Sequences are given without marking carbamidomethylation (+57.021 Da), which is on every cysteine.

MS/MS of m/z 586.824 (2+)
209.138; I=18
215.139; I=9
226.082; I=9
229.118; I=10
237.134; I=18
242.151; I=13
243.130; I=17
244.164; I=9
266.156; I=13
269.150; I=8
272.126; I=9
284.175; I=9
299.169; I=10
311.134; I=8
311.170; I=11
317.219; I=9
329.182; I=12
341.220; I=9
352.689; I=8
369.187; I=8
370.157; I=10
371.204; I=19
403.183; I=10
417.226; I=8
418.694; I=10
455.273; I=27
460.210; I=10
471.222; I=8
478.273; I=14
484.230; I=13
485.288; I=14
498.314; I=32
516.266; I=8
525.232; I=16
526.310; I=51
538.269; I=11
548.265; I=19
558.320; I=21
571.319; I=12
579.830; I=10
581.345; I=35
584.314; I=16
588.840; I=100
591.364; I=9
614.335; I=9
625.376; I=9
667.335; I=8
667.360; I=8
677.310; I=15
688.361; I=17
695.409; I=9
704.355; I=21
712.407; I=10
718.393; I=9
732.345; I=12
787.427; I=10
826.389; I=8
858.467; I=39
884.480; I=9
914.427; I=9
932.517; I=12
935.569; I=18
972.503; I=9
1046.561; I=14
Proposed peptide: KWAVENQIGK (90%)
Bond coverage: 5 of 9 | Precursor neutral mass: 1171.633 Da
Peak annotations: [(317.22, "y3"), (369.19, "b3-NH3"), (485.29, "b4"), (614.34, "b5"), (688.36, "y6"), (787.43, "y7"), (858.47, "y8")]
Likely co-fragmented peptide: RLANAVSSGDLEAQDSK [z=3] - b4 455.27, b5 526.31, y5 548.27, b6 625.38, y6 677.31, b7 712.41

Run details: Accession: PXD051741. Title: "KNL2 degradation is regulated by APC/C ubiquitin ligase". Biological source: Arabidopsis thaliana. Conditions of this sample: extract: IgG bead affinity purification, in-gel tryptic digest. Digested with trypsin. The mass spectrometer used for acquisition was maXis.